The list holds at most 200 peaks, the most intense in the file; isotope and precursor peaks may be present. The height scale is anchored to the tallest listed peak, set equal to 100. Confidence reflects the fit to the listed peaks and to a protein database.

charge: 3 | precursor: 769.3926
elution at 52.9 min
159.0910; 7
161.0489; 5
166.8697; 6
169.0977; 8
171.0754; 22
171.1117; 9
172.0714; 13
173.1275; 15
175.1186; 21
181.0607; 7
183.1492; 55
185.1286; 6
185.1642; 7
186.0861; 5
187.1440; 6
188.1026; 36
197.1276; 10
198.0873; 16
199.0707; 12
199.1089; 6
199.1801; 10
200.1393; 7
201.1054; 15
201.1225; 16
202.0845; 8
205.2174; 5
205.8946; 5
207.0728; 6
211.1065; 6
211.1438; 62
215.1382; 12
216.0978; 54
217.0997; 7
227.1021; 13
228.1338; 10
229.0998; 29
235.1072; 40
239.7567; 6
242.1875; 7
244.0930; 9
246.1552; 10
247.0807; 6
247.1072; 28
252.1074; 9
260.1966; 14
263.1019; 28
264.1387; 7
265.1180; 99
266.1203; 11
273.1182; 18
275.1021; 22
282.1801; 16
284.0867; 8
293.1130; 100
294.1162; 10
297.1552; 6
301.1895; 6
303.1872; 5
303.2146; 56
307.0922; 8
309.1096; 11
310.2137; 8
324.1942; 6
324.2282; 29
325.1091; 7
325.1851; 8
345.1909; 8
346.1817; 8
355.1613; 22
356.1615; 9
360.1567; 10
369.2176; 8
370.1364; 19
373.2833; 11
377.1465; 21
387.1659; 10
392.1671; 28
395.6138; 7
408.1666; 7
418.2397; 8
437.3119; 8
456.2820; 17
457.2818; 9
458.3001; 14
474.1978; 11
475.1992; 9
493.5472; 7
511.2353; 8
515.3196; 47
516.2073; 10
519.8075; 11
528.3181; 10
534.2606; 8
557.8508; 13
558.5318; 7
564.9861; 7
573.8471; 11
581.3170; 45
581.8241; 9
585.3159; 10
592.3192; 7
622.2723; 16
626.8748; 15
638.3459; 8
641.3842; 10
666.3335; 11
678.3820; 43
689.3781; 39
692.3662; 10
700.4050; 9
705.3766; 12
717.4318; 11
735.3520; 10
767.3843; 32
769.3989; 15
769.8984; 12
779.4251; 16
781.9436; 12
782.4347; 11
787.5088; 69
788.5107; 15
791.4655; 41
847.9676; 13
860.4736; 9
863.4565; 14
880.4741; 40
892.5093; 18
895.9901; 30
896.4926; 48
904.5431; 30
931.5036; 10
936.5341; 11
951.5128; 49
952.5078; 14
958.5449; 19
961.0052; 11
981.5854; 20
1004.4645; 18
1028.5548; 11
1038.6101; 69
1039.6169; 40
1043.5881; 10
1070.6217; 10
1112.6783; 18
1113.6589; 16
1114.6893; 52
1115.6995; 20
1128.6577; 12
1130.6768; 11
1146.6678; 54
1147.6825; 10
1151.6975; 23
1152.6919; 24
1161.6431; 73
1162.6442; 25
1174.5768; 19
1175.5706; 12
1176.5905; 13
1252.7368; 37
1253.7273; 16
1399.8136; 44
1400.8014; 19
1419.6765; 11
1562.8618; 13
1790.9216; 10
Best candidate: NTGNEPMYFTIGGHPAFVLLK (0.99)
Calculated monoisotopic mass: 2305.1565 Da | Intensity explained: 27% | Cleavages seen: 14 of 20 | From protein: Aldose 1-epimerase (HMP0721_0098, E6MDL6) | Position in protein: 131-151 | Protein's organism: Pseudoramibacter alactolyticus
Peak assignments: 260.1966 is y2 | 373.2833 is y3 | 187.1440 is y3++ | 310.2137 is y5++ | 787.5088 is y7 | 981.5854 is y9 | 1038.6101 is y10 | 519.8075 is y10++ | 1151.6975 is y11 | 1252.7368 is y12 | 626.8748 is y12++ | 1399.8136 is y13 | 700.4050 is y13++ | 1562.8618 is y14 | 781.9436 is y14++ | 895.9901 is y16++ | 216.0978 is b2 | 273.1182 is b3 | 387.1659 is b4 | 516.2073 is b5 | 242.1875 is y2-H2O | 951.5128 is y17-H2O++ | 198.0873 is b2-H2O | 199.0707 is b2-NH3 | 370.1364 is b4-NH3 | 188.1026 is a2 | 769.3989 is prec+++ | 228.1338 is internal IGG | 252.1074 is internal GGH | 392.1671 is internal PMY | 528.3181 is internal PAFVL | 217.0997 is b2 iso1 | 788.5107 is y7 iso1 | 896.4926 is y16++ iso1 | 1039.6169 is y10 iso1 | 1152.6919 is y11 iso1

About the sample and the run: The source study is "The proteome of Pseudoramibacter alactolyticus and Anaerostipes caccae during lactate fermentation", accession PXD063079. Species listed for the study: Anaerostipes caccae and Pseudoramibacter alactolyticus. Sample conditions: material: cells; time: mid-exponential phase. The peptides come from proteins digested with trypsin. These are HCD spectra acquired on Q Exactive.